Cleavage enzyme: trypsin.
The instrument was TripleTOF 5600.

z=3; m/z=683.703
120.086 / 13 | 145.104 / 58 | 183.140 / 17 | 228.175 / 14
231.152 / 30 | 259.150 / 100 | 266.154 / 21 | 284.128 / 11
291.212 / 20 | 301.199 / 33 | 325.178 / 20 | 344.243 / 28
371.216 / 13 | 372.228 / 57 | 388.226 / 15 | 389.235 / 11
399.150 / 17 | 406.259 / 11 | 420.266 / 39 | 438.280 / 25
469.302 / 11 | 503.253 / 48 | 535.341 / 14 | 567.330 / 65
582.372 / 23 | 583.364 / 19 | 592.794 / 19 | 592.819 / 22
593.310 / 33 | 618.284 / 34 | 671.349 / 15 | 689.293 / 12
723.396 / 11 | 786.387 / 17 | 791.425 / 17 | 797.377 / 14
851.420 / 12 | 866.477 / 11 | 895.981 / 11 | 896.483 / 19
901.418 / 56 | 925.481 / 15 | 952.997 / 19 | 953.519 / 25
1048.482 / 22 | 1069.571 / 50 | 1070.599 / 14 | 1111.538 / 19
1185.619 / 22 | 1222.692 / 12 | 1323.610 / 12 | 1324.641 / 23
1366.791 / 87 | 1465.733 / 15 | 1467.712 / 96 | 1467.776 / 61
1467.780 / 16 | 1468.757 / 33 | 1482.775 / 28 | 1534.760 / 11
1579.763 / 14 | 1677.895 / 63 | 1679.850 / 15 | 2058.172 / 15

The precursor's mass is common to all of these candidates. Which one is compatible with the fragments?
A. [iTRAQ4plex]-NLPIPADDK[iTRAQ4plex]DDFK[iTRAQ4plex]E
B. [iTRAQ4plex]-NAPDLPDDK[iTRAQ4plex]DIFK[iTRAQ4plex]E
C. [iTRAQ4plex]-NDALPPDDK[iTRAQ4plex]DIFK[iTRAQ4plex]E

Answer: A
Matched b and y ion counts: 10 for A, 5 for B and 5 for C.

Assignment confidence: high, 99%
Peak assignments: 259.15 = b1, 344.24 = a2, 399.15 = int(PADD), 420.27 = y2, 567.33 = y3, 582.37 = b4, 592.79 = y7++, 618.28 = int(DDK[iTRAQ4plex]D), 671.35 = int(PADDK[iTRAQ4plex]), 797.38 = y5, 895.98 = y13++, 896.48 = y13++ isotope, 1069.57 = y6, 1465.73 = b11-NH3, 1467.71 = y10, 1482.78 = b11